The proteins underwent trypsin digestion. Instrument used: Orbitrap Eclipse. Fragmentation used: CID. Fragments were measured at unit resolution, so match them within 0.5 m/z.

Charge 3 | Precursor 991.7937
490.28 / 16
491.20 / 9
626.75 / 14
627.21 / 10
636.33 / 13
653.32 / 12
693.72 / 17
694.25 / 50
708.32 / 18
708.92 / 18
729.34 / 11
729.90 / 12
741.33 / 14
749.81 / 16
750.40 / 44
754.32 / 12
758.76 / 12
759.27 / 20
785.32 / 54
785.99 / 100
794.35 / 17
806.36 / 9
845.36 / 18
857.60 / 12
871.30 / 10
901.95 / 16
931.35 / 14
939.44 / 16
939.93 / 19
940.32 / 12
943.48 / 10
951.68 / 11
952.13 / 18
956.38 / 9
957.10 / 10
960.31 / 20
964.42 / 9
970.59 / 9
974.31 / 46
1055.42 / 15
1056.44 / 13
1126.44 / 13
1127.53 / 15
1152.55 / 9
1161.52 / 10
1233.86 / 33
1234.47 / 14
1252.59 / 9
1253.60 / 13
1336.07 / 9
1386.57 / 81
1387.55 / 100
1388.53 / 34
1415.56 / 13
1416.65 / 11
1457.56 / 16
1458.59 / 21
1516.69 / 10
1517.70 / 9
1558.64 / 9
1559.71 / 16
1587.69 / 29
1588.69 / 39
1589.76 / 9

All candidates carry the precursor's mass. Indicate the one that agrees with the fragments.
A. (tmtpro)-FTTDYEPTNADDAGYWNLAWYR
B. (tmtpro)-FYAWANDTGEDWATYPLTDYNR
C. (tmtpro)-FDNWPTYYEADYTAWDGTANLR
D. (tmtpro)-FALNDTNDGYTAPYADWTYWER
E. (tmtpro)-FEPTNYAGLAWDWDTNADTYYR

Selected: D, (tmtpro)-FALNDTNDGYTAPYADWTYWER.

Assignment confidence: secure
Matched peaks:
490.28: y3
636.33: b3
653.32: y4
694.25: y10++
729.34: y11++
749.81: b11-H2O++
750.40: b4
754.32: y5
758.76: b11++
785.32: b12-H2O++
794.35: b12++
1055.42: y7
1056.44: y7 iso1
1126.44: y8
1233.86: b19-H2O++
1252.59: b9
1336.07: b20++
1386.57: y10
1415.56: b10
1416.65: b10 iso1
1457.56: y11
1516.69: b11
1517.70: b11 iso1
1558.64: y12
1587.69: b12